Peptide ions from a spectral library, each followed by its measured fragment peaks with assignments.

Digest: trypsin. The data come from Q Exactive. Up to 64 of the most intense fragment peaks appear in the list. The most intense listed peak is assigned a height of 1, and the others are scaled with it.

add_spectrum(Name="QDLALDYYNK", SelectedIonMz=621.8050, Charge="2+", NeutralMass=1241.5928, peakList={129.103: (0.652, "y1-H2O"), 130.087: (0.169, "y1-NH3"), 136.076: (0.992, "immonium Y"), 147.113: (0.294, "y1"), 157.134: (0.195, "int(LA-CO)"), 159.077: 0.071, 175.119: 0.081, 181.061: 0.180, 185.129: (0.099, "int(LA)"), 187.145: 0.069, 198.087: 0.194, 199.072: 0.085, 201.124: (0.123, "int(DL-CO)"), 209.093: 0.097, 216.098: (0.102, "a2"), 223.156: 0.102, 226.082: (0.325, "b2-H2O"), 226.119: 0.231, 227.066: (0.203, "b2-NH3"), 229.119: (0.064, "int(DL)"), 244.093: (0.429, "b2"), 244.129: (0.234, "y2-NH3"), 251.103: (0.118, "int(DY-CO)"), 251.151: 0.148, 258.145: 0.070, 261.156: (0.609, "y2"), 279.098: (0.153, "int(DY)"), 294.144: 0.165, 299.140: 0.131, 300.156: (0.221, "int(DLA)"), 312.155: 0.218, 339.166: (0.159, "b3-H2O"), 340.150: (0.835, "b3-NH3"), 357.177: (0.271, "b3"), 383.194: 0.105, 389.934: 0.104, 389.964: 0.071, 392.183: (0.142, "int(LDY)"), 399.200: (0.156, "y6-H2O++"), 407.194: (0.130, "y3-NH3"), 410.204: (0.265, "b4-H2O"), 411.187: (0.393, "b4-NH3"), 424.219: (0.622, "y3"), 442.162: (0.136, "int(DYY)"), 459.220: 0.151, 527.251: 0.063, 573.308: 0.061, 587.282: (0.729, "y4"), 606.269: 0.195, 625.367: 0.126, 638.315: (0.792, "b6-H2O"), 702.309: (1.000, "y5"), 704.305: 0.139, 735.312: 0.063, 736.317: 0.118, 738.453: 0.179, 787.432: 0.067, 801.371: (0.257, "b7-H2O"), 815.394: (0.988, "y6"), 886.431: (0.992, "y7"), 964.436: (0.282, "b8-H2O"), 999.511: (0.526, "y8"), 1114.546: (0.167, "y9"), 1224.596: 0.449})
Confidence in the match: 99%

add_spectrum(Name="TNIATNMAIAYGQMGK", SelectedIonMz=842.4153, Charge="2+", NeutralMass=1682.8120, peakList={129.066: 0.058, 129.102: (0.061, "y1-H2O"), 130.086: (0.028, "y1-NH3"), 136.076: (0.043, "immonium Y"), 147.113: (0.051, "y1"), 171.076: 0.045, 181.061: 0.041, 186.124: (0.029, "y2-H2O"), 198.088: (0.043, "b2-H2O"), 199.010: 0.054, 199.071: (0.044, "b2-NH3"), 200.140: (0.027, "int(NI-CO)"), 204.134: (0.082, "y2"), 215.139: 0.028, 216.098: (1.000, "b2"), 228.135: (0.048, "int(NI)"), 235.108: (0.027, "int(AY)"), 269.125: (0.035, "int(ATN-H2O)"), 284.161: 0.038, 287.135: (0.042, "int(ATN)"), 301.187: (0.048, "a3"), 317.128: (0.042, "int(NMA)"), 329.182: (0.285, "b3"), 335.175: (0.182, "y3"), 343.136: 0.061, 347.140: (0.037, "int(TNM)"), 349.151: (0.080, "int(YGQ)"), 355.198: 0.040, 369.251: 0.033, 371.167: 0.044, 375.199: 0.038, 400.165: 0.032, 400.219: (0.076, "b4"), 418.175: (0.069, "int(ATNM)"), 445.224: (0.029, "y4-H2O"), 446.205: (0.060, "y4-NH3"), 463.234: (0.068, "y4"), 475.231: 0.029, 489.214: 0.064, 520.256: (0.430, "y5"), 551.229: 0.049, 580.275: 0.045, 598.286: (0.040, "b6-NH3"), 602.297: 0.047, 683.318: (0.482, "y6"), 729.324: (0.026, "b7-NH3"), 746.349: (0.033, "b7"), 754.356: (0.749, "y7"), 782.352: 0.027, 800.362: (0.031, "b8-NH3"), 839.418: 0.033, 867.441: (0.349, "y8"), 908.450: 0.092, 938.477: (0.443, "y9"), 940.465: 0.058, 1007.517: 0.128, 1022.515: 0.039, 1069.516: (0.212, "y10"), 1120.597: 0.059, 1183.559: (0.189, "y11"), 1267.586: (0.041, "y12-NH3"), 1284.607: (0.280, "y12"), 1338.617: (0.040, "y13-NH3"), 1355.641: (0.277, "y13")})
Confidence in the match: 99%

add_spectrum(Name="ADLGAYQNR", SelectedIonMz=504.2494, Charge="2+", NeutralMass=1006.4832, peakList={80.680: 0.019, 86.097: (0.572, "immonium L/I"), 115.087: 0.012, 136.076: (0.055, "immonium Y"), 141.066: 0.055, 159.076: (0.058, "a2"), 171.113: (0.048, "int(LG)"), 175.119: (0.064, "y1"), 187.072: (0.080, "b2"), 199.091: 0.042, 201.124: (0.060, "int(DL-CO)"), 202.929: 0.019, 229.119: (0.016, "int(DL)"), 242.150: (0.024, "int(LGA)"), 266.150: 0.022, 272.136: (0.039, "y2-NH3"), 282.145: (0.010, "b3-H2O"), 286.139: (0.029, "int(DLG)"), 289.162: (0.043, "y2"), 292.129: (0.038, "int(YQ)"), 311.172: 0.020, 315.130: 0.014, 339.166: (0.014, "b4-H2O"), 357.177: (0.023, "b4"), 366.141: 0.012, 383.167: 0.013, 400.194: (0.028, "y3-NH3"), 417.221: (0.096, "y3"), 563.260: (0.033, "y4-NH3"), 580.284: (0.320, "y4"), 651.321: (0.242, "y5"), 691.316: (0.057, "y6-NH3"), 708.343: (1.000, "y6"), 821.427: (0.156, "y7"), 936.454: (0.024, "y8")})
Confidence in the match: 99%

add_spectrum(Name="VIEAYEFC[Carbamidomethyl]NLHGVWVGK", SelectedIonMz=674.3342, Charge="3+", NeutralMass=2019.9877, peakList={147.113: (0.158, "y1"), 155.082: 0.047, 159.092: (0.196, "immonium W"), 173.092: (0.055, "int(EA-CO)"), 173.129: 0.100, 175.119: 0.052, 183.077: (0.037, "int(EA-H2O)"), 185.165: (1.000, "a2"), 187.108: (0.050, "y2-NH3"), 187.144: 0.030, 197.128: 0.066, 199.181: 0.060, 201.087: (0.098, "int(EA)"), 201.123: 0.052, 204.134: (0.359, "y2"), 207.113: (0.095, "int(AY-CO)"), 213.160: (0.338, "b2"), 215.139: (0.137, "int(IE-CO)"), 235.108: (0.102, "int(AY)"), 242.150: 0.035, 243.134: (0.145, "int(IE)"), 249.124: 0.052, 258.145: 0.033, 265.118: (0.073, "int(YE-CO)"), 293.114: (0.259, "int(YE)"), 303.202: (0.163, "y3"), 306.090: 0.055, 318.145: 0.054, 342.202: (0.087, "b3"), 343.177: (0.058, "int(GVW)"), 346.140: (0.075, "int(EAY-H2O)"), 364.150: (0.125, "int(EAY)"), 371.240: 0.077, 417.124: 0.041, 443.225: 0.067, 475.181: 0.039, 489.282: (0.243, "y4"), 493.196: (0.033, "int(EAYE)"), 579.303: 0.092, 580.230: 0.067, 582.249: 0.039, 645.373: (0.252, "y6"), 656.304: 0.054, 679.298: 0.101, 685.353: 0.106, 719.335: 0.047, 771.335: 0.037, 772.421: 0.180, 782.432: (0.281, "y7"), 826.364: 0.038, 865.376: 0.057, 895.511: (0.086, "y8"), 918.403: 0.031, 964.442: 0.059, 1009.556: (0.167, "y9"), 1056.602: 0.057, 1062.558: 0.032, 1111.510: 0.037, 1150.546: 0.162, 1167.578: 0.264, 1220.483: 0.037, 1315.639: 0.076, 1319.552: 0.037, 1544.991: 0.108})
Confidence in the match: 99%

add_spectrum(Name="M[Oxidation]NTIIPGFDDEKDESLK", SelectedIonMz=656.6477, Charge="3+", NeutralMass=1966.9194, peakList={136.074: 0.033, 147.113: (0.060, "y1"), 153.066: 0.013, 155.082: (0.032, "int(PG)"), 157.061: 0.020, 175.119: 0.016, 187.144: (0.025, "int(TI-CO)"), 197.129: (0.019, "int(TI-H2O)"), 198.088: (0.045, "b2-CH4SO"), 199.181: 0.022, 203.067: 0.043, 215.139: (0.032, "int(TI)"), 216.098: (0.020, "int(NT)"), 217.064: 0.037, 232.075: 0.022, 245.059: (0.039, "b2-NH3"), 260.088: 0.019, 260.197: (0.014, "y2"), 262.086: (0.091, "b2"), 297.120: 0.016, 302.151: (0.017, "int(PGF)"), 310.176: 0.044, 345.124: (0.044, "b3-H2O"), 347.230: (0.025, "y3"), 363.134: (0.040, "b3"), 381.214: 0.043, 382.137: 0.020, 391.472: 0.015, 396.135: 0.045, 400.147: 0.016, 417.177: (0.052, "int(PGFD)"), 458.208: (0.024, "b4-H2O"), 474.237: 0.014, 476.219: (0.016, "b4"), 476.273: (0.037, "y4"), 512.253: 0.028, 532.204: (0.056, "int(PGFDD)"), 539.750: (0.017, "y9++"), 541.168: 0.036, 591.300: (0.032, "y5"), 613.301: 0.056, 719.397: (0.047, "y6"), 726.387: 0.033, 783.408: 0.225, 789.337: 0.018, 830.426: (0.037, "y7-H2O"), 848.436: (0.056, "y7"), 886.364: 0.021, 896.497: 0.044, 904.371: 0.039, 953.512: 0.129, 963.465: (0.088, "y8"), 1054.562: 0.015, 1078.491: (0.083, "y9"), 1111.580: 0.040, 1120.446: 0.023, 1225.560: (0.028, "y10"), 1233.526: 0.051, 1282.572: (0.149, "y11"), 1312.682: 0.081, 1361.620: (0.064, "y12-H2O"), 1379.636: (1.000, "y12"), 1492.721: (0.078, "y13"), 1565.753: 0.033})
Confidence in the match: 99%

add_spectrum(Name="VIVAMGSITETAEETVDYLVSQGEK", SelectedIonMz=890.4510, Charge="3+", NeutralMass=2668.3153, peakList={185.164: (0.285, "a2"), 201.124: (0.236, "int(SI)"), 213.160: (0.415, "b2"), 215.102: (0.036, "int(VD)"), 217.134: 0.065, 229.118: 0.035, 231.098: (0.082, "int(TE)"), 245.129: 0.043, 258.145: (0.048, "y2-H2O"), 269.135: 0.042, 277.154: (0.033, "int(YL)"), 287.134: 0.039, 312.228: (0.180, "b3"), 315.166: (0.039, "y3-H2O"), 330.129: (0.040, "int(AEE)"), 333.177: (0.253, "y3"), 355.271: (0.040, "a4"), 383.265: (0.251, "b4"), 397.219: 0.037, 397.249: 0.046, 443.227: (0.051, "y4-H2O"), 444.209: (0.048, "y4-NH3"), 486.307: (0.038, "a5"), 514.305: (0.051, "b5"), 548.267: (0.855, "y5"), 647.336: (0.501, "y6"), 753.431: (0.086, "b8-H2O"), 760.420: (0.211, "y7"), 807.431: 0.061, 823.650: 0.054, 829.418: 0.056, 842.407: 0.055, 853.362: 0.051, 920.521: 0.054, 923.478: (0.332, "y8"), 1038.511: (1.000, "y9"), 1061.573: 0.056, 1137.577: (0.174, "y10"), 1164.636: 0.402, 1200.101: 0.085, 1238.627: (0.153, "y11"), 1367.669: (0.097, "y12"), 1484.393: 0.060, 1542.033: 0.063, 1542.234: 0.112, 1595.720: 0.130, 2263.833: 0.102, 2568.630: 0.089})
Confidence in the match: 99%